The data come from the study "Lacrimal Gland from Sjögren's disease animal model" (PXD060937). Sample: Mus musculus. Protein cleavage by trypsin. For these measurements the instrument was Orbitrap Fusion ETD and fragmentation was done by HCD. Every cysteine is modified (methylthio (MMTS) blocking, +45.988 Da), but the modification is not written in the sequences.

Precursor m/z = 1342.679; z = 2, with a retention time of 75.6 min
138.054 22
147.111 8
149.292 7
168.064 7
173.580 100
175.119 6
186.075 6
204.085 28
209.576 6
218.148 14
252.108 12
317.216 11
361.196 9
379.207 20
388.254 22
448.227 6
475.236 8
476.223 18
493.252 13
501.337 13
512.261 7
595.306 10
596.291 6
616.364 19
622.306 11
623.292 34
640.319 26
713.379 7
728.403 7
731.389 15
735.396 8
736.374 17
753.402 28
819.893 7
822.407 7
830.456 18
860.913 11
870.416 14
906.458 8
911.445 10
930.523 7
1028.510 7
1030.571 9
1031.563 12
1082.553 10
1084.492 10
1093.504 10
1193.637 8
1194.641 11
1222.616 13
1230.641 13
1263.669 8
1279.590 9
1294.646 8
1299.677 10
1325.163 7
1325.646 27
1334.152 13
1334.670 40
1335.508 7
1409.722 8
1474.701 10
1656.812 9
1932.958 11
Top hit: QIHNFISTSTFSQYTVVDDIAVAK
Probability correct: 99%
Modified residues: none | Molecular formula: C121H186N30O39 | Explained intensity: 45% | Protein: Alcohol dehydrogenase 1 (Adh1, P00329) | Location: 137-160 | Species: Mus musculus | Precursor neutral mass: 2683.343 Da
Assigned peaks:
147.111 y_1
218.148 y_2
252.108 internal HN
317.216 y_3
361.196 b_3-H2O
379.207 b_3
388.254 y_4
475.236 b_4-H2O
476.223 b_4-NH3
493.252 b_4
501.337 y_5
512.261 internal IHNF
616.364 y_6
622.306 b_5-H2O
623.292 b_5-NH3
640.319 b_5
713.379 y_7-H2O
731.389 y_7
735.396 b_6-H2O
736.374 b_6-NH3
753.402 b_6
830.456 y_8
1028.510 b_9
1030.571 y_10
1193.637 y_11
1194.641 y_11 isotope
1334.152 parent-NH3^2+
1474.701 b_13-NH3